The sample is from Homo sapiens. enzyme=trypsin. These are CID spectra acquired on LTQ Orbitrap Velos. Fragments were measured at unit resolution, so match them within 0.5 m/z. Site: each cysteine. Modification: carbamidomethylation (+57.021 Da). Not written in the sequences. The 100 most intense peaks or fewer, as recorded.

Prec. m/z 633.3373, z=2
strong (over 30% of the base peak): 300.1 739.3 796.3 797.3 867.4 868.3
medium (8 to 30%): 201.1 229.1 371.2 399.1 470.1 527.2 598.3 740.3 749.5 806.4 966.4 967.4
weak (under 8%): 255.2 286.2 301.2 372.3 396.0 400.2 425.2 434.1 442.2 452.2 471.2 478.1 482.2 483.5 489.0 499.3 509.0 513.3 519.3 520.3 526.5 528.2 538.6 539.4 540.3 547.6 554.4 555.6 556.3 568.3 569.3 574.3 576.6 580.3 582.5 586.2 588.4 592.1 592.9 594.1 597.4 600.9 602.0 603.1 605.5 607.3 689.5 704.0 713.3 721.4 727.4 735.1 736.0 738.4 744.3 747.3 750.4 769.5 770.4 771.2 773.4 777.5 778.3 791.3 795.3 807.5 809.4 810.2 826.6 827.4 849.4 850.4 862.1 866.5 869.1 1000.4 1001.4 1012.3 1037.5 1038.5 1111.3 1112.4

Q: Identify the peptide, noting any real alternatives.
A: {"DLAVAGPEMQVK(+8)": 0.99}

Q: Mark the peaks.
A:
796.3	y7
867.4	y8
868.3	y8 isotope
300.1	b3
797.3	y7 isotope
739.3	y6
470.1	b5
399.1	b4
966.4	y9
229.1	b2
740.3	y6 isotope
201.1	a2
371.2	a4
527.2	b6
967.4	y9 isotope
442.2	a5
849.4	y8-H2O
471.2	b5 isotope
1037.5	y10
513.3	y4
528.2	b6 isotope
400.2	b4 isotope
1038.5	y10 isotope
452.2	b5-H2O
1012.3	b10

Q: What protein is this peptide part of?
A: Major vault protein (MVP, Q14764), residues 809 to 820.